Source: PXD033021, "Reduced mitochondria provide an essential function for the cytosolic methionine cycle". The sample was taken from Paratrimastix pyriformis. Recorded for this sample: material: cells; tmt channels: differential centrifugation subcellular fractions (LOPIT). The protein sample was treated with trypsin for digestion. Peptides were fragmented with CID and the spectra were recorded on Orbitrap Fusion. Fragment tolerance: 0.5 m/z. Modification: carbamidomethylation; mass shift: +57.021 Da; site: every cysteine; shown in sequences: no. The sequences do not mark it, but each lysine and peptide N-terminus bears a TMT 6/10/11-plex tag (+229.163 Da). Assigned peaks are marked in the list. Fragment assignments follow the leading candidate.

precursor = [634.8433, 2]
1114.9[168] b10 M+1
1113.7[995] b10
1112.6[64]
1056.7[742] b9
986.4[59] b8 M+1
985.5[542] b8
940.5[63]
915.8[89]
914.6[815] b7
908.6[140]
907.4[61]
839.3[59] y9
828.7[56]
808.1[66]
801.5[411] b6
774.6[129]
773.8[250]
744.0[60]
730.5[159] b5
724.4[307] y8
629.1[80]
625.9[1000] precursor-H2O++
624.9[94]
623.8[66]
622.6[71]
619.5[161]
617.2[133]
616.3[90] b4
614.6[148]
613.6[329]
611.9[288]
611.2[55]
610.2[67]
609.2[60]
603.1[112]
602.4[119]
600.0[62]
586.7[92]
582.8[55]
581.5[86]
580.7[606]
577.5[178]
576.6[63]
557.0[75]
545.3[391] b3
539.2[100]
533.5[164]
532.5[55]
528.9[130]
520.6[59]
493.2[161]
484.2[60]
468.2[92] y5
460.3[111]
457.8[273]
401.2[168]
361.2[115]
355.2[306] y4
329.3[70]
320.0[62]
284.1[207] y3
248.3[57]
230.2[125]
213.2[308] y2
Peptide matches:
1. SLDANAIAAGH	very high
PTMs: only the fixed ones
Elemental formula: C51[13C]4H90N15[15N]O18
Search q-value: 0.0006
Organism: Paratrimastix pyriformis
Specificity: one end was not made by the enzyme